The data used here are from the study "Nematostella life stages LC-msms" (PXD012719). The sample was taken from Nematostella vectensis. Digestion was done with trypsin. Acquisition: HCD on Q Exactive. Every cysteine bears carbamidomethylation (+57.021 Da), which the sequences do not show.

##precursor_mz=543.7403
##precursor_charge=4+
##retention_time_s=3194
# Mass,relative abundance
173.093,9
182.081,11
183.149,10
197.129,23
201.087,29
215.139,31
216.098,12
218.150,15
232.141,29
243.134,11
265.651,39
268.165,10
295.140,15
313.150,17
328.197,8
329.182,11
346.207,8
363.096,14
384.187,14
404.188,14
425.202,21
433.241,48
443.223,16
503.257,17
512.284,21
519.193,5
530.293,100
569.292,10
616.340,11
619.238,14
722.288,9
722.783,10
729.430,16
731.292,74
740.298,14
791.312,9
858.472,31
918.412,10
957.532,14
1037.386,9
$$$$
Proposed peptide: ELAEMDKHYCSDYPSQAK
How sure: very likely
Mods: only the fixed ones; Precursor mass error: +1.0 ppm; Share of listed intensity explained: 65%; Bonds covered: 6 of 17; Protein match: ShKT domain-containing protein (NEMVEDRAFT_v1g241092, A7RW24); Residues: 43-60; Order taken from the database: E1-L2, A3-D12, A17-K18
Assignments: 530.293 is y5, 731.292 is b12-H2O²⁺, 433.241 is y4, 265.651 is y5²⁺, 215.139 is a2, 201.087 is int. AE, 512.284 is y5-H2O, 425.202 is b4-H2O, 313.150 is int. PSQ, 218.150 is y2, 295.140 is int. PSQ-H2O, 740.298 is b12²⁺, 384.187 is int. PSQA, 363.096 is int. CSD, 216.098 is int. SQ, 329.182 is y3-NH3, 243.134 is b2, 173.093 is int. AE-CO, 328.197 is y3-H2O, 346.207 is y3